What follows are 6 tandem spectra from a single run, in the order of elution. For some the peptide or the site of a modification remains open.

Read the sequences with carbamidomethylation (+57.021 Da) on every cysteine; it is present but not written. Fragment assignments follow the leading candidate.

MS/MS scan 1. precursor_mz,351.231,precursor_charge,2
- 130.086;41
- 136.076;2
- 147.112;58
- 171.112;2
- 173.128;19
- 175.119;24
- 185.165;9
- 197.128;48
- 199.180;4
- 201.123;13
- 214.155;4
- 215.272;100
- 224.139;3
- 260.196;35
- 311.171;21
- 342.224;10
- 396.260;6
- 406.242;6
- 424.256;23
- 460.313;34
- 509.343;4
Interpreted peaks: no ion series assigned
Top hit: unidentified

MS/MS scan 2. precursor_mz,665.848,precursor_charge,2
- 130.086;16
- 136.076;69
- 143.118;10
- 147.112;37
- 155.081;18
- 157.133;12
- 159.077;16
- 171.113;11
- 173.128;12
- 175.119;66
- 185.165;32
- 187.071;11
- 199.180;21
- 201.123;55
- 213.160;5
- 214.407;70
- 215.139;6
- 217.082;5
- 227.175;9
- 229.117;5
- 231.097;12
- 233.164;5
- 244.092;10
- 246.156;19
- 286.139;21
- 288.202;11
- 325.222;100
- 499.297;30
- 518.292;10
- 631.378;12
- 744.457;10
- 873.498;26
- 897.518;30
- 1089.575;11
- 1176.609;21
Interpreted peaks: 175.119 y1, 288.202 y2, 518.292 y4, 631.378 y5, 744.457 y6, 873.498 y7, 1089.575 y9, 1176.609 y10, 155.081 b2
Top hit: GPSSEELLTEIR - 99%
PTMs: none | Stretches of unproven order: G1-P2, S4-E5, T9-E10

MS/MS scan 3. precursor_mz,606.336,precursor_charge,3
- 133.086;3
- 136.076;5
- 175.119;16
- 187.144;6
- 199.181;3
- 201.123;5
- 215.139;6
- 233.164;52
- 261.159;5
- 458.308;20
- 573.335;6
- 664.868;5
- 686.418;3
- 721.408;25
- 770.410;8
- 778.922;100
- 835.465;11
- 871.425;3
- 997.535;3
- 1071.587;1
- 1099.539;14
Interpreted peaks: 175.119 y1, 458.308 y4, 573.335 y5, 686.418 y6, 1071.587 y9, 664.868 y11^2, 721.408 y12^2, 778.922 y13^2, 835.465 y14^2, 261.159 b2, 770.410 y13-NH3^2, 233.164 a2, 187.144 internal LT-CO, 215.139 internal LT
Top hit: FIDLTREQQLDVIAR - 99%
PTMs: none | Stretches of unproven order: T5-R6, E7-Q9, V12-A14

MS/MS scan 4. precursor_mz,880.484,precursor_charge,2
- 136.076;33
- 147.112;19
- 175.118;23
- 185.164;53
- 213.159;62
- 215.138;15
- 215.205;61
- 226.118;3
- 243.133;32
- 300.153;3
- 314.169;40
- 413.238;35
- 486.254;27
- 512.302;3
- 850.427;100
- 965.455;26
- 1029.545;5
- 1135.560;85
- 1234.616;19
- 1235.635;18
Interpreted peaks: no ion series assigned
Top hit: not identified

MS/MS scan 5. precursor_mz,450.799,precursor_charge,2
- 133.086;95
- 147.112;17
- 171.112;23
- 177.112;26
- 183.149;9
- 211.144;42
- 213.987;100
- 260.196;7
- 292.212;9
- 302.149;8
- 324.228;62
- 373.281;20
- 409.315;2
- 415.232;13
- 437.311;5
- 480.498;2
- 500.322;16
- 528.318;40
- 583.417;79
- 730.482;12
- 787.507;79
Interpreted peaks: 147.112 y1, 260.196 y2, 373.281 y3, 583.417 y5, 292.212 y5^2, 730.482 y6, 787.507 y7, 171.112 b2, 415.232 b4, 528.318 b5, 500.322 a5, 183.149 internal PL-CO, 211.144 internal PL, 302.149 internal GFP, 324.228 internal PLL, 437.311 internal PLLI
Top hit: IGFPLLIK - 99%
PTMs: none | Stretches of unproven order: none

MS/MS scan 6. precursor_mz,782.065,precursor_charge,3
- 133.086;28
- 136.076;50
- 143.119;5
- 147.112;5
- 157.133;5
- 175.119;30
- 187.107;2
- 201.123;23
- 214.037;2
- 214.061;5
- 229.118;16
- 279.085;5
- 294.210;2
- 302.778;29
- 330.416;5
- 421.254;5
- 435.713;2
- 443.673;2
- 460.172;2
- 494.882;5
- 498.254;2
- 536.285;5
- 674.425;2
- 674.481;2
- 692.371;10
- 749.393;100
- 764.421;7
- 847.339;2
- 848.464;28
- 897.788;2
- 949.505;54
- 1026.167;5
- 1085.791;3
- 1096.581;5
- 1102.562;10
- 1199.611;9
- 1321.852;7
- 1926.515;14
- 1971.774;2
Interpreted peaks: no ion series assigned
Top hit: none found

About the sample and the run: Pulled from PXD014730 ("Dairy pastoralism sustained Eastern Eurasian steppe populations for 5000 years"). Recorded for this sample: organism: Homo sapiens (ancient); material: dental calculus; extract: demineralized, SP3 protein extraction. Proteolysis was carried out with trypsin. Analysis was carried out on Q Exactive.